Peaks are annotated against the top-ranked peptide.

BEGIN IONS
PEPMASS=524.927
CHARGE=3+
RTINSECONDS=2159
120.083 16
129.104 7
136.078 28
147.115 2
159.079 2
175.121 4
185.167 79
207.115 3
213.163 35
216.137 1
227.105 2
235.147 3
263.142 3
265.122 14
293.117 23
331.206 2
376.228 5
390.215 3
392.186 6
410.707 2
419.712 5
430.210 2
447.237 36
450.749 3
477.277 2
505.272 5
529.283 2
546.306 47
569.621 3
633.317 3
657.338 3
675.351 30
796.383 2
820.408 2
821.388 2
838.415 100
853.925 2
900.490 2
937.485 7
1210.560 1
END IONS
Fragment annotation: 147.115 is y1; 633.317 is y5; 796.383 is y6; 1210.560 is y10; 207.115 is a2; 120.083 is immonium F; 136.078 is immonium Y
Top hit: FSKPETSYDELEK (probable, 90%)
Molecular formula: C70H105N15O26
Theoretical neutral mass: 1571.7355 Da
Bond coverage: 4 of 12
From protein: Serine--tRNA ligase (serS, A0AAW8RA39)
Position in protein: 289-301
Organism: Carnobacterium divergens
Observed mass: 1571.759 Da
Order taken from the database: F1-K3, P4-S7, D9-E12

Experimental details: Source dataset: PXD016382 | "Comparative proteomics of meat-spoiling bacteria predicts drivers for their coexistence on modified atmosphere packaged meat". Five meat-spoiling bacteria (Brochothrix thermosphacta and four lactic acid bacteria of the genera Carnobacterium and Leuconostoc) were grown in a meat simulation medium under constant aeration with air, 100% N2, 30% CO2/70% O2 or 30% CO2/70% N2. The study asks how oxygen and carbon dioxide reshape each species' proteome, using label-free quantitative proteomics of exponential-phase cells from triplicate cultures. Sample details: material: bacterial cells; medium: meat simulation medium; time: exponential growth phase. Peptides were produced with trypsin as the protease. Acquisition: HCD on Q Exactive HF-X.